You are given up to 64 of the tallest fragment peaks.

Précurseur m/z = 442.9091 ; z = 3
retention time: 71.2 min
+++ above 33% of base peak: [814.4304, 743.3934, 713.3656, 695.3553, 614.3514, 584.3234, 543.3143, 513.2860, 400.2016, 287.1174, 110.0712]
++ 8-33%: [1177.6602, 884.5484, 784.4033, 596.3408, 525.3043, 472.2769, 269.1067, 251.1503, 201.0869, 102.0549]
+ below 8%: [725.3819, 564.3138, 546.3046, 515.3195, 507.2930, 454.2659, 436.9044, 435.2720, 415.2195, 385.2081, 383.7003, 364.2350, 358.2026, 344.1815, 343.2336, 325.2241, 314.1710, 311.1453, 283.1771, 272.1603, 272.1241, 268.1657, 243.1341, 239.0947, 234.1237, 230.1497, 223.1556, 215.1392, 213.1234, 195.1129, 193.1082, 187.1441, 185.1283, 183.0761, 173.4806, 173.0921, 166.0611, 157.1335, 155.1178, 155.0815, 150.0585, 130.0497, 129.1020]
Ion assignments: 150.0585 [y1], 287.1174 [y2], 400.2016 [y3], 513.2860 [y4], 584.3234 [y5], 713.3656 [y6], 784.4033 [y7], 230.1497 [b2], 343.2336 [b3], 472.2769 [b4], 543.3143 [b5], 272.1603 [b5²⁺], 614.3514 [b6], 743.3934 [b7], 814.4304 [b8], 1177.6602 [b11], 269.1067 [y2-H2O], 695.3553 [y6-H2O], 383.7003 [y7-H2O²⁺], 213.1234 [b2-NH3], 325.2241 [b3-H2O], 454.2659 [b4-H2O], 525.3043 [b5-H2O], 596.3408 [b6-H2O], 725.3819 [b7-H2O], 515.3195 [a5], 436.9044 [precursor-H2O³⁺], 157.1335 [internal AL-CO], 173.0921 [internal EA-CO], 183.0761 [internal EA-H2O], 185.1283 [internal AL], 187.1441 [internal TI-CO], 201.0869 [internal EA], 215.1392 [internal TI], 223.1556 [internal LH-CO], 243.1341 [internal IE], 251.1503 [internal LH], 272.1241 [internal EAA], 314.1710 [internal IEA], 344.1815 [internal TIE], 364.2350 [internal LLH], 385.2081 [internal IEAA], 415.2195 [internal TIEA], 435.2720 [internal ALLH], 102.0549 [imm. E], 110.0712 [imm. H]
Best hit: KTIEAAEALLHM (99%)
PTMs: none; Calculated mass: 1325.7013 Da; Explained intensity: 92%; Backbone bonds with an ion: 10 of 11; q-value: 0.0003; Protein match: ETS-related transcription factor Elf-2 (ELF2, Q15723); Taxon: Homo sapiens; Measured neutral mass: 1325.705 Da; Order not fixed by the main ion series: K1-T2

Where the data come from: Species: Homo sapiens. Sample details: run type: fraction series; strain: SK-N-MC expressing HLA-A*02:01; material: cells; health: Ewing sarcoma; treatment: untreated; extract: HLA class I peptides (bb7.2 immunoprecipitation); fraction: 10. Protease digestion: not performed. Mass spectrometer used: Orbitrap Fusion.